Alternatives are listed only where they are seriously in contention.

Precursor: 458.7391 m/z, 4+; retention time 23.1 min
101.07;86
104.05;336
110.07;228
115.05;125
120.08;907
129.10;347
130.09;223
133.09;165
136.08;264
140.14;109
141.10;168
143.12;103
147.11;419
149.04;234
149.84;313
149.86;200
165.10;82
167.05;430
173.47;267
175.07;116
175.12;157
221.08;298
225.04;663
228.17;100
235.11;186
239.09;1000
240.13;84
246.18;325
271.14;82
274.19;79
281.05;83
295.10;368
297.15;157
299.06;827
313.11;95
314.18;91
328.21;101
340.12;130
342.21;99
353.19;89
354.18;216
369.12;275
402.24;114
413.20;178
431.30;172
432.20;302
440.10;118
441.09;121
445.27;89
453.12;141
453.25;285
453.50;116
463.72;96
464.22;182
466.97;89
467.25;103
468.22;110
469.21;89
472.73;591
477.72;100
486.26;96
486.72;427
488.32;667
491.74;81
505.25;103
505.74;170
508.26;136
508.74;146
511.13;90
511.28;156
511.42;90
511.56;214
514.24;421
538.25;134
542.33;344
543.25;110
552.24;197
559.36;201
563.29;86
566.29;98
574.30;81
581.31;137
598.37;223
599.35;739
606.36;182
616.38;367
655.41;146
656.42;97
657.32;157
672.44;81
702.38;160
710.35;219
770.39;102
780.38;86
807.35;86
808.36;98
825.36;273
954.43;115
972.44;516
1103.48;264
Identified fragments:
mz,ion
147.11,y1
246.18,y2
488.32,y3
616.38,y4
340.12,b3
468.22,b4
581.31,b5
710.35,b6
972.44,b8
486.72,b8^2
1103.48,b9
552.24,b9^2
129.10,y1-H2O
130.09,y1-NH3
228.17,y2-H2O
598.37,y4-H2O
599.35,y4-NH3
563.29,b5-H2O
954.43,b8-H2O
477.72,b8-H2O^2
175.07,a2
486.26,int. KLED
101.07,imm Q
104.05,imm M
110.07,imm H
120.08,imm F
Peptide: DSHKLEDFMIQK(+114.04)VK, 0.99
PTMs: a diglycine remnant of ubiquitin on K12 | Elemental formula: C80H130N22O25S | Theoretical neutral mass: 1830.9298 Da | Share of listed intensity explained: 34% | Backbone bonds with an ion: 10 of 13 | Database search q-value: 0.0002 | Measured neutral mass: 1830.927 Da | Order not shown by the fragments: D1-H3, D7-F8

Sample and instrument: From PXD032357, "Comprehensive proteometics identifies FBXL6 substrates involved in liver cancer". The analysed material came from Mus musculus. Tissue ground in liquid nitrogen, lysed in 8 M urea with protease inhibitors and sonicated; proteins digested and ubiquitinated peptides enriched for label-free quantitative ubiquitomics on an Orbitrap Fusion. Recorded for this sample: material: liver tissue; health: hepatocellular carcinoma. The digestion used trypsin. Spectra were recorded on Orbitrap Fusion using HCD fragmentation.